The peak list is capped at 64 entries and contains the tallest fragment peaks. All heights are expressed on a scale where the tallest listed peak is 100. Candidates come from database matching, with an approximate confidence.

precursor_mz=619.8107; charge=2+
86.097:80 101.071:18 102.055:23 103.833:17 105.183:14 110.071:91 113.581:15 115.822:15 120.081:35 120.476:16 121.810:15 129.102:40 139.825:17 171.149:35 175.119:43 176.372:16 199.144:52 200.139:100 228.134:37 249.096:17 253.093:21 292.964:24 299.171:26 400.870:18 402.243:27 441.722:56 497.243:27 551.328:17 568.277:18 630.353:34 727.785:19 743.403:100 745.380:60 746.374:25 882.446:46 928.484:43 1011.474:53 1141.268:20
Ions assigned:
y1 +R: 175.119
y3 +NI: 402.243
y5 +ID: 630.353
y6 +D: 745.380
y7 +H: 882.446
y7++: 441.722
y8 +E: 1011.474
b2 +NL: 228.134
y8-H2O++: 497.243
a2: 200.139
internal-HD: 253.093
Imm-L/I: 86.097
Imm-E: 102.055
Imm-H: 110.071
Match: NLEHDIDNIR
Estimated probability: 0.99
Other candidates: n/a
Mods: none
Chemical formula: C51H83N17O19
Theoretical neutral mass: 1237.6051 Da
Protein: Myosin heavy chain, muscle-like (LOC103520899, A0A3Q0JGS7)
Residues: 295-304
Precursor neutral mass: 1237.607 Da

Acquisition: Taxon: Diaphorina citri. The proteins had been digested by trypsin. Instrument of acquisition: Q Exactive.